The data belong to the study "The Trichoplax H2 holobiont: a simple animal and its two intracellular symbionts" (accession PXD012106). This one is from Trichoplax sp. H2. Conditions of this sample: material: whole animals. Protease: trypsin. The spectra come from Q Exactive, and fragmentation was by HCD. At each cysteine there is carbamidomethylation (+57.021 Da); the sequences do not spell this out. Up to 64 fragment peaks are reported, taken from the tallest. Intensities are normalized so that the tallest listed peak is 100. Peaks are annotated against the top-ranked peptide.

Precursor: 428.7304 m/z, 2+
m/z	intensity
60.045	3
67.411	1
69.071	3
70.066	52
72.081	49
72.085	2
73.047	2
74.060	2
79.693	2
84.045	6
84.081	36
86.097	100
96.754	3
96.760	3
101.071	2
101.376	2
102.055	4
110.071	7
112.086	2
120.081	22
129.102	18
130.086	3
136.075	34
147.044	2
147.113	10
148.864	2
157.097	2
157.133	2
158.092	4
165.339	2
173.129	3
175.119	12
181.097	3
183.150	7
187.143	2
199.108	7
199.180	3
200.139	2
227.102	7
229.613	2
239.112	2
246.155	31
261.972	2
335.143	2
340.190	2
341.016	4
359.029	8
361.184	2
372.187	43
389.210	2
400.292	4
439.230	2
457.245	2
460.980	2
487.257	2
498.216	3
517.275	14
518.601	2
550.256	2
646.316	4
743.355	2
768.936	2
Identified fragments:
y1 +R: 175.119
y2 +A: 246.155
y3 +D: 361.184
y5 +GV: 517.275
y6 +E: 646.316
y7 +P: 743.355
y7++: 372.187
b3 +LPE: 340.190
y1-NH3: 158.092
a2: 183.150
int GV-CO: 129.102
int GV: 157.097
int PE-CO: 199.108
int PE: 227.102
int PEGVD: 498.216
P immonium: 70.066
V immonium: 72.081
E-H2O immonium: 84.045
L/I immonium: 86.097
E immonium: 102.055
R-NH3 immonium: 112.086
Proposed peptide: LPEGVDAR - secure
Chemical formula: C36H61N11O13 | Precursor error: +1.4 ppm | Order not fixed by the main ion series: G4-V5